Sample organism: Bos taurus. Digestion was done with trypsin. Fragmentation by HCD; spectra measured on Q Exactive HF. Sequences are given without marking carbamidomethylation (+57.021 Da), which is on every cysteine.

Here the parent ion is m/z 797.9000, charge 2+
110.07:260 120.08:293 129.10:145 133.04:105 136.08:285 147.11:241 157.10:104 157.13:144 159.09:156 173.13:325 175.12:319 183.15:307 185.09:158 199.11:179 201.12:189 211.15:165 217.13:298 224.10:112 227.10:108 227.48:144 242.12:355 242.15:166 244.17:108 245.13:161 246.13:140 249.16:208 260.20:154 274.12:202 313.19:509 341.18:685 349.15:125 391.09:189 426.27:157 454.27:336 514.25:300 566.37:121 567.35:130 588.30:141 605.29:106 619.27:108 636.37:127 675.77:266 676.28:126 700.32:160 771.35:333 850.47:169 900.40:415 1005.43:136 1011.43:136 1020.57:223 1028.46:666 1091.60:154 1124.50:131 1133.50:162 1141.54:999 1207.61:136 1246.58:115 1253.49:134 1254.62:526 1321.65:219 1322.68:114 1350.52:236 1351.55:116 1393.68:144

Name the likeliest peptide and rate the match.
  PSGVILQEAADMHAR | 0.99

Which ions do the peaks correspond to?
[(110.07, "imm H"), (157.10, "a2"), (175.12, "y1"), (185.09, "b2"), (224.10, "b3-H2O"), (242.12, "b3"), (242.15, "int LQ"), (313.19, "a4"), (341.18, "b4"), (426.27, "a5"), (454.27, "b5"), (514.25, "y4"), (567.35, "b6"), (700.32, "y6"), (771.35, "y7"), (900.40, "y8"), (1011.43, "y9-NH3"), (1028.46, "y9"), (1141.54, "y10"), (1254.62, "y11"), (1393.68, "y13-NH3")]

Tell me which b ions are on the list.
b2, b3, b4, b5 and b6.

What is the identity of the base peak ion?
The identity of the m/z 1141.54 peak is y10: the last 10 residues (LQEAADMHAR), charge 1+.

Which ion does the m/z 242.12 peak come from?
m/z 242.12 corresponds to b3, i.e. the first 3 residues (PSG), charge 1+.